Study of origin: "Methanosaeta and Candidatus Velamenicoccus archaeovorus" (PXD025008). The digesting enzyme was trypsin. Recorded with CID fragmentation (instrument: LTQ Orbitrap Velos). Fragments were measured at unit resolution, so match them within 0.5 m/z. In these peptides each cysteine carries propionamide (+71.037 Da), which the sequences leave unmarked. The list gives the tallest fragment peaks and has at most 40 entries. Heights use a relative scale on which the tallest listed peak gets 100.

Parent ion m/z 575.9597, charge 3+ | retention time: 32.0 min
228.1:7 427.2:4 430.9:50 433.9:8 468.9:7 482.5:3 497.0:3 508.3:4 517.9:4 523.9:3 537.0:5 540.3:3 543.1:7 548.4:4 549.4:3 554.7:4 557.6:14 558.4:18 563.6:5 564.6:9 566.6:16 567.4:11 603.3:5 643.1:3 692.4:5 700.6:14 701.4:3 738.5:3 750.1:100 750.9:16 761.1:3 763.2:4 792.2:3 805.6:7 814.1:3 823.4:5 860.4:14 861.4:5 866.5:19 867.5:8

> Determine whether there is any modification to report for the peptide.
Yes, specifically oxidation on M13.

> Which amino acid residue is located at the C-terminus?
Lysine, K.

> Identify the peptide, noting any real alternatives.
{"VQVDKPAGAPAWM(ox)PDK": "near certain"}

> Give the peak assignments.
mz,ion
228.1,b2
430.9,y7(2+)
433.9,b9(2+)
482.5,b10(2+)
517.9,b11(2+)
643.1,y12(2+)
692.4,y5
700.6,y13(2+)
738.5,b7
750.1,y14(2+)
763.2,y6
814.1,y15(2+)
860.4,y7
861.4,y7 isotope
866.5,b9
867.5,b9 isotope